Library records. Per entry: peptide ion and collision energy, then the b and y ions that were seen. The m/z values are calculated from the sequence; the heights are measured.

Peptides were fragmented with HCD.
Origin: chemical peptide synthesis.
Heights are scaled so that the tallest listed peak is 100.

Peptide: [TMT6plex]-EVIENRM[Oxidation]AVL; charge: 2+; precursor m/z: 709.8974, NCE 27
(644.350 100) b9++
(700.408 73) b4+
(719.387 44) y6+
(359.213 41) b1+
(485.780 30) b6++
(458.281 19) b2+
(594.816 17) b8++
(571.365 15) b3+
(961.514 12) y8+
(559.297 11) b7++
(1060.582 11) y9+
(848.429 7) y7+
(814.451 6) b5+
(231.170 5) y2+

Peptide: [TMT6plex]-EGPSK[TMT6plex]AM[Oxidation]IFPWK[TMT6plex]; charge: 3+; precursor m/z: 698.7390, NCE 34
(659.408 100) y3+
(718.405 47) b9++
(376.276 27) y1+
(588.328 27) b7++
(644.870 27) b8++
(359.213 20) b1+
(514.811 20) b6++
(806.476 20) y4+
(330.208 13) y3++
(479.292 13) b5++
(562.355 13) y2+
(416.234 7) b2+

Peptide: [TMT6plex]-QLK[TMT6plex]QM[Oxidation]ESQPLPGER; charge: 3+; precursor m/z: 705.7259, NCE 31
(175.119 100) y1+
(668.373 100) y6+
(724.403 100) b8++
(458.236 75) y4+
(829.471 75) b10++
(358.229 50) b1+
(414.789 50) b3++
(478.818 50) b4++
(616.857 50) b6++
(883.463 50) y8+
(660.373 25) b7++
(971.029 25) b13++

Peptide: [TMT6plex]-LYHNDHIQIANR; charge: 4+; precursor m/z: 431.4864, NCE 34
(505.256 100) b6++
(473.283 84) y4+
(360.199 80) y3+
(436.727 79) b5++
(601.342 64) y5+
(506.318 59) b2+
(872.446 59) b5+
(343.254 44) b1+
(175.119 40) y1+
(289.162 20) y2+
(561.798 16) b7++
(643.377 16) b3+
(379.213 15) b4++
(714.426 15) y6+
(322.192 12) b3++
(426.246 10) y7++
(625.828 10) b8++
(757.419 10) b4+
(540.781 9) y9++
(337.173 7) b6+++
(417.554 7) b8+++
(483.759 6) y8++
(609.310 5) y10++
(851.485 4) y7+
(374.868 2) b7+++

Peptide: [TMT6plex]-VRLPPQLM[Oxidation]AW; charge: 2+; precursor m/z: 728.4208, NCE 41
(460.798 100) b6++
(517.340 62) b7++
(920.588 52) b6+
(205.097 33) y1+
(485.340 30) b2+
(396.768 19) b5++
(1033.672 17) b7+
(276.134 13) y2+
(590.857 11) b8++
(598.424 10) b3+
(329.239 8) b1+
(792.529 5) b5+
(626.376 3) b9++
(695.477 2) b4+

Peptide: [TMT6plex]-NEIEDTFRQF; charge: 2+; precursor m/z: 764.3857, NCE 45
(473.256 100) b2+
(830.409 52) b5+
(344.213 50) b1+
(586.340 34) b3+
(698.362 30) y5+
(715.382 21) b4+
(166.086 14) y1+
(450.246 11) y3+
(813.389 10) y6+
(294.145 7) y2+
(597.314 7) y4+
(931.457 7) b6+
(1055.516 4) y8+
(942.432 3) y7+
(1078.525 3) b7+
(617.817 2) b8++
(1184.558 1) y9+

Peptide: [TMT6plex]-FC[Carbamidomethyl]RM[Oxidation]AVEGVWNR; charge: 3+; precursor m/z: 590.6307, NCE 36
(631.331 100) y5+
(175.119 93) y1+
(760.374 90) y6+
(930.479 50) y8+
(859.442 43) y7+
(347.189 42) b3++
(475.241 29) y3+
(648.326 28) b9++
(537.269 24) b2+
(598.791 24) b8++
(377.239 19) b1+
(289.162 14) y2+
(574.310 10) y4+
(570.281 7) b7++
(798.387 7) b11++
(741.365 6) b10++
(420.707 4) b4++

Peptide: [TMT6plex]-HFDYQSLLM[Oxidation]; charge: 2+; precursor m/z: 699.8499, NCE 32
(166.053 100) y1+
(279.137 91) y2+
(1007.478 79) b6+
(504.243 68) b6++
(629.324 68) b3+
(460.727 60) b5++
(792.388 58) b4+
(920.446 55) b5+
(1120.562 55) b7+
(1233.646 23) b8+
(367.229 19) b1+
(514.298 15) b2+
(396.698 11) b4++
(392.221 6) y3+
(479.253 6) y4+
(560.785 6) b7++

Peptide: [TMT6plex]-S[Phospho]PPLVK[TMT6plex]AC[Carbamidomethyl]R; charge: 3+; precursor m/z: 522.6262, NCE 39
(585.355 100) y8++
(175.119 38) y1+
(397.169 38) b1+
(536.829 36) y7++
(1072.650 9) y7+
(406.187 4) y3+
(704.358 4) b4+
(382.226 3) y4++
(431.760 3) y5++
(488.302 3) y6++
(580.846 3) b6++
(763.445 3) y4+
(862.513 3) y5+
(335.150 2) y2+
(494.221 2) b2+
(616.364 2) b7++
(975.597 2) y6+

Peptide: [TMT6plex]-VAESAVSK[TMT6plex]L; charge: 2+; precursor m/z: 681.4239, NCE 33
(1033.609 100) y8+
(615.877 99) b8++
(329.239 96) b1+
(833.529 63) y6+
(529.318 56) b3+
(576.392 53) y3+
(400.276 41) b2+
(786.456 35) b6+
(962.572 33) y7+
(687.387 31) b5+
(675.460 30) y4+
(746.497 30) y5+
(489.360 17) y2+
(873.488 15) b7+